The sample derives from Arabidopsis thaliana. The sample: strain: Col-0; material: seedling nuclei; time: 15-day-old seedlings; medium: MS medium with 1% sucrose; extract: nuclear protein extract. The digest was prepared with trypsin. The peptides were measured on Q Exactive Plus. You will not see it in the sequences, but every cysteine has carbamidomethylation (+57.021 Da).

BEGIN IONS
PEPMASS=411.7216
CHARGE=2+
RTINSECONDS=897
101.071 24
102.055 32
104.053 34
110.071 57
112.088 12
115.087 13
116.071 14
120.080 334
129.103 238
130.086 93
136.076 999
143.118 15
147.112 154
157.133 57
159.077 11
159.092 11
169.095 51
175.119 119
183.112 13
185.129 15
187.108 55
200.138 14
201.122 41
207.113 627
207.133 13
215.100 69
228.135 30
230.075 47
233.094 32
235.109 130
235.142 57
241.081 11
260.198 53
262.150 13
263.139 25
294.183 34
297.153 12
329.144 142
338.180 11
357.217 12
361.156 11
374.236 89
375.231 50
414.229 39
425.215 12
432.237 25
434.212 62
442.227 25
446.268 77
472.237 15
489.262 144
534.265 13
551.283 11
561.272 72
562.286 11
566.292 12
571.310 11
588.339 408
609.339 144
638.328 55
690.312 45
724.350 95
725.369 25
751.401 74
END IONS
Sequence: AYVDNLK
Match confidence: 0.99
Alternatives: none
Mods: none
Theoretical neutral mass: 821.4283 Da
Mass error: +0.4 ppm
Cleavages seen: 6 of 6
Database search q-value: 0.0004
Observed mass: 821.429 Da
Stretches of unproven order: none
Interpreted peaks:
mz,ion
147.11,y1
260.20,y2
374.24,y3
489.26,y4
588.34,y5
751.40,y6
235.11,b2
129.10,y1-H2O
130.09,y1-NH3
357.22,y3-NH3
472.24,y4-NH3
571.31,y5-NH3
207.11,a2
200.14,int(NL-CO)
228.14,int(NL)
263.14,int(YV)
329.14,int(VDN)
136.08,immonium Y